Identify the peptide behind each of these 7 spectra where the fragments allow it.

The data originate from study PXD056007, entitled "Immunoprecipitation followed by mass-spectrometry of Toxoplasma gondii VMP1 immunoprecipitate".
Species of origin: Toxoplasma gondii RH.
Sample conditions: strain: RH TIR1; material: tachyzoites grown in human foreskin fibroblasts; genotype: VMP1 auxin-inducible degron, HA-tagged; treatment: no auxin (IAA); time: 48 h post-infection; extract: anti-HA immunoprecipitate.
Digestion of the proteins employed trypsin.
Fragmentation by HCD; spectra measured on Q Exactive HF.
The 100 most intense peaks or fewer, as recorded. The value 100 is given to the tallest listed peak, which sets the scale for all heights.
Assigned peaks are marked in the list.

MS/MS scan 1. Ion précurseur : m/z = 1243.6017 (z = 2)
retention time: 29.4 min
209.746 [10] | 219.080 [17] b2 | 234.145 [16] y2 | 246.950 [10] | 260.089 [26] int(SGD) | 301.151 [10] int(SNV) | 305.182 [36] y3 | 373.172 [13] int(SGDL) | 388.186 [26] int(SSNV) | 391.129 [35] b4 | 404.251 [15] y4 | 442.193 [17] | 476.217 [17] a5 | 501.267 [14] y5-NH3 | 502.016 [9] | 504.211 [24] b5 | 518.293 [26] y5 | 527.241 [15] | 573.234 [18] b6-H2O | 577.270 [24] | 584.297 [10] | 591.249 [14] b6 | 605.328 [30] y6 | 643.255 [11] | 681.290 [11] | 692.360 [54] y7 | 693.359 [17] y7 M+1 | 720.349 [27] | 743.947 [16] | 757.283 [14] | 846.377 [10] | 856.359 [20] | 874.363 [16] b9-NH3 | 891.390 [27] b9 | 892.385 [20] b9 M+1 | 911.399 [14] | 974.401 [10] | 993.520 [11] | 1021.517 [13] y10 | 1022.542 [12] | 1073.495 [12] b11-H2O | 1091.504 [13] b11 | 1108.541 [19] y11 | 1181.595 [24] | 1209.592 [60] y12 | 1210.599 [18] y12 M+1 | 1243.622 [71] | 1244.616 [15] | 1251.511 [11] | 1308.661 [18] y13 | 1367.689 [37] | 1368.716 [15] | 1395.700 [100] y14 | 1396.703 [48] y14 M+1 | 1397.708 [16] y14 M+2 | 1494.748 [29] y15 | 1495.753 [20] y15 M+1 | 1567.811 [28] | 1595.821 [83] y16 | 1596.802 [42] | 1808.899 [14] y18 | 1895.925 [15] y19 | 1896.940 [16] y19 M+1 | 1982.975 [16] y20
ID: MSGDLSSNVTVSVTSST[+27.9949]ISSNVASK 30%; or MSGDLSSNVTVSVTSS[+27.9949]TISSNVASK 30%; or MSGDLSSNVTVSVTS[+27.9949]STISSNVASK 25%; or MSGDLSSNVTVSVTSSTIS[+27.9949]SNVASK 5%; or something else 10%
The site of the modification is ambiguous.
Protein's organism: Homo sapiens

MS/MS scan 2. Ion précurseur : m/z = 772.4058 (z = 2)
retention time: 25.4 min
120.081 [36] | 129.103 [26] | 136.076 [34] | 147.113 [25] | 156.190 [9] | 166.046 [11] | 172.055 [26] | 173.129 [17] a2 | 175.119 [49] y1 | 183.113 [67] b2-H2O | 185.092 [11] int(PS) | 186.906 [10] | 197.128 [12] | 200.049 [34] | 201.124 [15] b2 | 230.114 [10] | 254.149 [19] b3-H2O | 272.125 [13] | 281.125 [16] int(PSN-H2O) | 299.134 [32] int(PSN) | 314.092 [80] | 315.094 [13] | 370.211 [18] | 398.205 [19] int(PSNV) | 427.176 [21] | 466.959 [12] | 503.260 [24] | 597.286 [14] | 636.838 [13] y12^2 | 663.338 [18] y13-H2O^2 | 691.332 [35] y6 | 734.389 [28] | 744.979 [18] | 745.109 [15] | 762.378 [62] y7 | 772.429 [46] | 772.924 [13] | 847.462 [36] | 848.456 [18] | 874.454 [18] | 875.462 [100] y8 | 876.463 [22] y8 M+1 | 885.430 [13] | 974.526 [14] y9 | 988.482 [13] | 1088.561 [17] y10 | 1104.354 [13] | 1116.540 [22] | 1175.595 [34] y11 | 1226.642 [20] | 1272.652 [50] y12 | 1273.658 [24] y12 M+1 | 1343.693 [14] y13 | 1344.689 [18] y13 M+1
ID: VTAPSNVLASVQS[+27.9949]SR 30%; or VTAPSNVLASVQSS[+27.9949]R 30%; or VTAPSNVLAS[+27.9949]VQSSR 30%
The site of the modification is ambiguous.

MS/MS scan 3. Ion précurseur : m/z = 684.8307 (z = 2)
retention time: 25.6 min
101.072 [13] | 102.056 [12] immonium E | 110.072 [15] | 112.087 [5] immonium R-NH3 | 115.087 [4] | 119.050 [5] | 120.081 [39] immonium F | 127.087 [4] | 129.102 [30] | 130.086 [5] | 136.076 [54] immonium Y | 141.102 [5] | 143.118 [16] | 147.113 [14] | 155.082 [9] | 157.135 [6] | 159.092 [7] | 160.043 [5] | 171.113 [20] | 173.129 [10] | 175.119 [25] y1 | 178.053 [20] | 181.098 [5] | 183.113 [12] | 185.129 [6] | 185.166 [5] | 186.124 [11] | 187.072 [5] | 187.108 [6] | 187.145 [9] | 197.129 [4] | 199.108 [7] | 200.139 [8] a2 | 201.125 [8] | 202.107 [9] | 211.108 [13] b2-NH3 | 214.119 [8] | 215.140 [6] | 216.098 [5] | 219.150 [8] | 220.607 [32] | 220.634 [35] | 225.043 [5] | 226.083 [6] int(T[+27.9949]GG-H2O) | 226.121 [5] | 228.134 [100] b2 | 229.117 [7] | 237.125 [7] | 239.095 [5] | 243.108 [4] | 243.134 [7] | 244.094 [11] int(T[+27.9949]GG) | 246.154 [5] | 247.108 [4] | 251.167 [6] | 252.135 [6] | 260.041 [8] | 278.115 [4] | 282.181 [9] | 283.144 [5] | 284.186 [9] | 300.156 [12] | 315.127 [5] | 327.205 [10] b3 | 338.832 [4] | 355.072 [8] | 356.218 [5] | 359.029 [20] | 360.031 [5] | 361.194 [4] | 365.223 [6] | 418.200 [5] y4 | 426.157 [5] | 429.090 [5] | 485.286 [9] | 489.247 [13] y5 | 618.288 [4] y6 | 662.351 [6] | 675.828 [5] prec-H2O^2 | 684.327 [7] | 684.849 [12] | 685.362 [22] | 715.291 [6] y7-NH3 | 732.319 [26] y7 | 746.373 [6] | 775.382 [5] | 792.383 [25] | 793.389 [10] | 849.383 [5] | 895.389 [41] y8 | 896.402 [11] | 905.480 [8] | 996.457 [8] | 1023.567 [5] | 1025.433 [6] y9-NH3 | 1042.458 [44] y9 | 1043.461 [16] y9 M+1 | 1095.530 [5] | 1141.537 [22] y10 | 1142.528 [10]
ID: INVFYNEAT[+27.9949]GGR 85%; or something else 15%
Order not shown by the fragments: I1-N2, T9-G11

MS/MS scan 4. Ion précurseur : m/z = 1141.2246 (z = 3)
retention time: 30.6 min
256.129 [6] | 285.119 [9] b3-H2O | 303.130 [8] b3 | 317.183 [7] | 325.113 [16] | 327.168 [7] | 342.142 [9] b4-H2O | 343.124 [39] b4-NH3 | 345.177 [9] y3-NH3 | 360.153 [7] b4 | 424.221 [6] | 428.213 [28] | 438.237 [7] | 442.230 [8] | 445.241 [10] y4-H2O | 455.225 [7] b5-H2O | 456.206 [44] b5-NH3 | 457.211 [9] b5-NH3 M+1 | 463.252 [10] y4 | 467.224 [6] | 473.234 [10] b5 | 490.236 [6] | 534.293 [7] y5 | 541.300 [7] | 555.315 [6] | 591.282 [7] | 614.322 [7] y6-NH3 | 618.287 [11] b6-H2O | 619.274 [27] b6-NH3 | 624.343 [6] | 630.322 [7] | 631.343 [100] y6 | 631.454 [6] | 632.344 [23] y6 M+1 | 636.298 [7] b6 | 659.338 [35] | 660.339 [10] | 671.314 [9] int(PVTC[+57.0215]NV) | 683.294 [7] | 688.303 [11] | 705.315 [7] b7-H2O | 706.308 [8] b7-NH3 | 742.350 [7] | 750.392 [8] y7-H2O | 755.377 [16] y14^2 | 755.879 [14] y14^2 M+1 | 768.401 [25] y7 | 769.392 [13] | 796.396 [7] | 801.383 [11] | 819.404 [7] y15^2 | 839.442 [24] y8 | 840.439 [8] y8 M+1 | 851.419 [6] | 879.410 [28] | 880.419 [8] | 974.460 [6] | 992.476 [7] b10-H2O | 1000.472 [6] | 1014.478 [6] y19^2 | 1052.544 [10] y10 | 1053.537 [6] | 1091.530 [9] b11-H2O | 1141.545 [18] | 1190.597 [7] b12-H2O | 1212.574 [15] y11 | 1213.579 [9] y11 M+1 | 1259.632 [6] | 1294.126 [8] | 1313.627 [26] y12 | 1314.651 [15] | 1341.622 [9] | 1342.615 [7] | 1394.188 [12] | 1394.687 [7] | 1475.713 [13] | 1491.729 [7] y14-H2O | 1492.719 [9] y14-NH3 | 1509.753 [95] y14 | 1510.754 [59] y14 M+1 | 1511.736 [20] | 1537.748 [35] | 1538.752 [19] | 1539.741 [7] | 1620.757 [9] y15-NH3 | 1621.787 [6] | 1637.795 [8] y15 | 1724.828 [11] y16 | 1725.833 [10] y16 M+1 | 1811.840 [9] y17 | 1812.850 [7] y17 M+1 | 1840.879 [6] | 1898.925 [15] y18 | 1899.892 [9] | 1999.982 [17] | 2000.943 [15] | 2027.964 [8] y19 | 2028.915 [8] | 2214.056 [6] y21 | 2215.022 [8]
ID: QSSGLYSLSSVVSVT[+27.9949]SSSQPVTC[+57.0215]NVAHPATNTK 50%; or QSSGLYSLSSVVSVTS[+27.9949]SSQPVTC[+57.0215]NVAHPATNTK 15%; or QSSGLYSLSSVVS[+27.9949]VTSSSQPVTC[+57.0215]NVAHPATNTK 10%; or QSSGLYSLSSVVSVTSS[+27.9949]SQPVTC[+57.0215]NVAHPATNTK 10%; or something else 15%
The site of the modification is ambiguous.

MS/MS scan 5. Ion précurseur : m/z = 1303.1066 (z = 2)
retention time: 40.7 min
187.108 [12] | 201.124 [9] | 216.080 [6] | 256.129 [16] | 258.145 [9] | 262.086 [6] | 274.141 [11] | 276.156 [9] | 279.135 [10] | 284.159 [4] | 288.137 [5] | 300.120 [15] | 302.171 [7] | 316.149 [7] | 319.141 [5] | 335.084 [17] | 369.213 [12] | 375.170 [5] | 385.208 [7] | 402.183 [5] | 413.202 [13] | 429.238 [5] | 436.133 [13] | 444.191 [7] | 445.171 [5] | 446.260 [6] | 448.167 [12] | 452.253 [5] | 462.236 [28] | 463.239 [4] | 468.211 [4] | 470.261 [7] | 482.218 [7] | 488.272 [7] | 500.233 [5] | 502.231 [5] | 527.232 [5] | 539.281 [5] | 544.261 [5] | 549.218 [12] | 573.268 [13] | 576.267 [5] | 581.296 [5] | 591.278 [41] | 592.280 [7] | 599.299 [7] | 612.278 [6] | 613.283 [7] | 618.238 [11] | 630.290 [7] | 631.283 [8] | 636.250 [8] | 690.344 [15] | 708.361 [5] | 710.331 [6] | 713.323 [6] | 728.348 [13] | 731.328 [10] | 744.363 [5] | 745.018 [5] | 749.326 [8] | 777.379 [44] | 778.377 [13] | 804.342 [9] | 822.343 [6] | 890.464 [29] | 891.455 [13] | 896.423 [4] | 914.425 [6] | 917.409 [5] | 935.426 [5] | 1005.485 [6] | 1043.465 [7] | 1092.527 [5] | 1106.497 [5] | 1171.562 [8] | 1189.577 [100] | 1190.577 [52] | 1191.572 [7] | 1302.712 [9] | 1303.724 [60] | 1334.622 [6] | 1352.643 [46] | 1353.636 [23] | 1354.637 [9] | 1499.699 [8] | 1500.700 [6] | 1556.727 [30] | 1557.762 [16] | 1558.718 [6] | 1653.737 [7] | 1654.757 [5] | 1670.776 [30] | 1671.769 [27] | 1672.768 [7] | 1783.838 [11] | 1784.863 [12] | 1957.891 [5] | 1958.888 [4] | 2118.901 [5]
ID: none found

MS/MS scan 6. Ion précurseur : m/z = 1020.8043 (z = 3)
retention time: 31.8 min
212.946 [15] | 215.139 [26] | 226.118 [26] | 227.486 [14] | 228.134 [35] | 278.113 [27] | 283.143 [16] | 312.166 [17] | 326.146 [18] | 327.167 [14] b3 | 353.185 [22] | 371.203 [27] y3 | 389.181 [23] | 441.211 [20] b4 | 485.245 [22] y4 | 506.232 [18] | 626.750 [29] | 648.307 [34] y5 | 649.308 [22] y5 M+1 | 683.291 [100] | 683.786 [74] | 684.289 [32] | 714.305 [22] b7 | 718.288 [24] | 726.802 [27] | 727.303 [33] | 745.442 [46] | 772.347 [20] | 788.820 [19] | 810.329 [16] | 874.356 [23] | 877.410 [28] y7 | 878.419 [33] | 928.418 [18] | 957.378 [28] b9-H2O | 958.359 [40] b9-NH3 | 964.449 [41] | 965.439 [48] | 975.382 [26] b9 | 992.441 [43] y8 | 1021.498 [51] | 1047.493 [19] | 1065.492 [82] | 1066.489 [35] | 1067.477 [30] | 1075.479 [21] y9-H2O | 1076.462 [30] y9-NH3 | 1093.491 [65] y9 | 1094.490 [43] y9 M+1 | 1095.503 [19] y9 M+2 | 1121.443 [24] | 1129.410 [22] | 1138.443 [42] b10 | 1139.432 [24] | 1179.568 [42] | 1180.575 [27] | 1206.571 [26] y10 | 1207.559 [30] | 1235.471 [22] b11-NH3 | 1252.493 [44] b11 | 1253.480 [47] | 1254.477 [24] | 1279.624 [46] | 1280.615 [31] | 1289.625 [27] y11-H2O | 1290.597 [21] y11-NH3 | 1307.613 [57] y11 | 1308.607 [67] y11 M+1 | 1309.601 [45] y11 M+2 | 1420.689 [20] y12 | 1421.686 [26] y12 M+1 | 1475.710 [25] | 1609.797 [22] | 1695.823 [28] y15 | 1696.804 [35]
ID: TPQNSADC[+57.0215]TYNLSSTLTLTS[+27.9949]TQYNSHK 45%; or TPQNSADC[+57.0215]TYNLSSTLTLT[+27.9949]STQYNSHK 30%; or TPQNSADC[+57.0215]TYNLSSTLTLTST[+27.9949]QYNSHK 5%; or something else 20%
The site of the modification is ambiguous.

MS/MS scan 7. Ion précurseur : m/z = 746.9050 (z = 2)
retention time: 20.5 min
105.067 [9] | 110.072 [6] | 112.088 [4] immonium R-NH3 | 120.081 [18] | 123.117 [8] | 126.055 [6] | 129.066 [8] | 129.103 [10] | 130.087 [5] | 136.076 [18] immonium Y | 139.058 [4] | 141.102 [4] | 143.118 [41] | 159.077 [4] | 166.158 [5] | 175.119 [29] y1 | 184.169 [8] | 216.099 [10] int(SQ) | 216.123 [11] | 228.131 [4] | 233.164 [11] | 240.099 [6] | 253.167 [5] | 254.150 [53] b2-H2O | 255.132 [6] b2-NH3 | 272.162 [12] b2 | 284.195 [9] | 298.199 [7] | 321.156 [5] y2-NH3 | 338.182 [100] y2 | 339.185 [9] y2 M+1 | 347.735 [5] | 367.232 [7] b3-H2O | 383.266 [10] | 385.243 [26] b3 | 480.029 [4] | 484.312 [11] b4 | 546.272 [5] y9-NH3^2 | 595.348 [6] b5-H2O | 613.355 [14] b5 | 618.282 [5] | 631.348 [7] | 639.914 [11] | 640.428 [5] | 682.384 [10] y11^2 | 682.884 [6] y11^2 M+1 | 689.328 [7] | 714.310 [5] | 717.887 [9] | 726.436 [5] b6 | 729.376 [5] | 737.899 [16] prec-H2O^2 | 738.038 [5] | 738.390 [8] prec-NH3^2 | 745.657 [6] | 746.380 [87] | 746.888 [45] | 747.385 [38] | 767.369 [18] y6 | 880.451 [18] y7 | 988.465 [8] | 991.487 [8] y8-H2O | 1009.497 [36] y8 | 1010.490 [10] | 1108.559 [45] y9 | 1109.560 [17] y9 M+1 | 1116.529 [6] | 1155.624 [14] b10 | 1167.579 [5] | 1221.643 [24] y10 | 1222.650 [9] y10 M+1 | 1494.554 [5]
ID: EK[+14.0157]IVEISQVDYR 75%; or E[+14.0157]KIVEISQVDYR 15%
The site of the modification is ambiguous.
Protein's organism: Toxoplasma gondii